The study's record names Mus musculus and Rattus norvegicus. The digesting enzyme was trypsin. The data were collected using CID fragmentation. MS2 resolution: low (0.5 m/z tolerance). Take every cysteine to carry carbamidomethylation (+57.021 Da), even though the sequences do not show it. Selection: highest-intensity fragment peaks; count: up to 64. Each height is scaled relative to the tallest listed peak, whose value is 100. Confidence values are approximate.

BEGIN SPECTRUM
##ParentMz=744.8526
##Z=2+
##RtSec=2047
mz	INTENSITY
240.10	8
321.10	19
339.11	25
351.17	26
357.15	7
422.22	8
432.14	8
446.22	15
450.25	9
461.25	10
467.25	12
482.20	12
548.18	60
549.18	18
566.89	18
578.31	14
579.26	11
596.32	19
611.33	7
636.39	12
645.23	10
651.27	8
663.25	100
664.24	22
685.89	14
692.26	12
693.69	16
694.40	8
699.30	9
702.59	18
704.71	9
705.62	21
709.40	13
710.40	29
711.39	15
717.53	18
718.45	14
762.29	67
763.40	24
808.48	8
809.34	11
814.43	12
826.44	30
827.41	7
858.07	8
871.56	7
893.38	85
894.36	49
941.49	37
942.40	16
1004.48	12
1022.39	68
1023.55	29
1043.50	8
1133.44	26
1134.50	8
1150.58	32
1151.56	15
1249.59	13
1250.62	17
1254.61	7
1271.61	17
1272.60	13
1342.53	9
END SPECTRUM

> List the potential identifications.
[Gln->pyro-Glu]-QKVQEMVDSNEAK
ID confidence: confident, 99%
Runners-up: none close

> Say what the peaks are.
mz,ion
461.25,y4
548.18,y5
663.25,y6
762.29,y7
893.38,y8
1022.39,y9
1150.58,y10
1249.59,y11
240.10,b2
339.11,b3
467.25,b4
596.32,b5
826.44,b7
941.49,b8
1271.61,b11
636.39,b11++
1342.53,b12
645.23,y6-H2O
1004.48,y9-H2O
1133.44,y10-NH3
321.10,b3-H2O
450.25,b4-NH3
578.31,b5-H2O
709.40,b6-H2O
710.40,b6-NH3
808.48,b7-H2O
809.34,b7-NH3
1254.61,b11-NH3
549.18,y5 13C
664.24,y6 13C
711.39,b6-NH3 13C
763.40,y7 13C
827.41,b7 13C
894.36,y8 13C
942.40,b8 13C
1023.55,y9 13C
1134.50,y10-NH3 13C
1151.56,y10 13C
1272.60,b11 13C

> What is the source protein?
GTPase-activating protein and VPS9 domain-containing protein 1 (Gapvd1, Q6PAR5, Mus musculus), residues 245 to 257; the same sequence is also encoded elsewhere (other genes: 1).

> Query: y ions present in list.
y4, y5, y6, y7, y8, y9, y10 and y11.

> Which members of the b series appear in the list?
b2, b3, b4, b5, b7, b8, b11 and b12.

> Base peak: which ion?
That peak, m/z 663.25, is y6: the last 6 residues (DSNEAK), charge 1+.